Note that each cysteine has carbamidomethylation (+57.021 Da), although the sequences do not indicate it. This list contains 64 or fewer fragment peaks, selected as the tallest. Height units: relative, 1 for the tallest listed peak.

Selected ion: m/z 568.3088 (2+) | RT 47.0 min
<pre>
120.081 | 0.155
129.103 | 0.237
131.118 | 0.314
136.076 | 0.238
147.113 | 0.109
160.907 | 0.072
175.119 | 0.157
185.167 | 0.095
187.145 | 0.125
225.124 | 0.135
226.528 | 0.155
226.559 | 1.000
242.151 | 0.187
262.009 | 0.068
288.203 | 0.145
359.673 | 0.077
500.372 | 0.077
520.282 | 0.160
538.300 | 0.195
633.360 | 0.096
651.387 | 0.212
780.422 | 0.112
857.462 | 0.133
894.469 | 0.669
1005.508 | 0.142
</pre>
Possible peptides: {"LQNELSLYR": "very high"}
Molecular formula: C50H82N14O16
Calculated mass: 1134.6033 Da
Precursor error: -0.2 ppm
Share of listed intensity explained: 40%
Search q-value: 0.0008
Protein match: Succinate dehydrogenase [ubiquinone] iron-sulfur subunit, mitochondrial (FOMPIDRAFT_1133380, S8DUS9)
Residues the ladder does not order: L1-Q2, S6-Y8
Marked peaks: 894.469 y7, 136.076 imm(Y), 651.387 y5, 538.300 y4, 242.151 b2, 175.119 y1, 1005.508 y8-NH3, 225.124 b2-NH3, 780.422 y6

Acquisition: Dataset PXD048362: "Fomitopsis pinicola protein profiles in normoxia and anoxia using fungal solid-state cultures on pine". Taxonomy: Fomitopsis pinicola. Proteins were cut into peptides with trypsin. MS instrument: Orbitrap Exploris 480.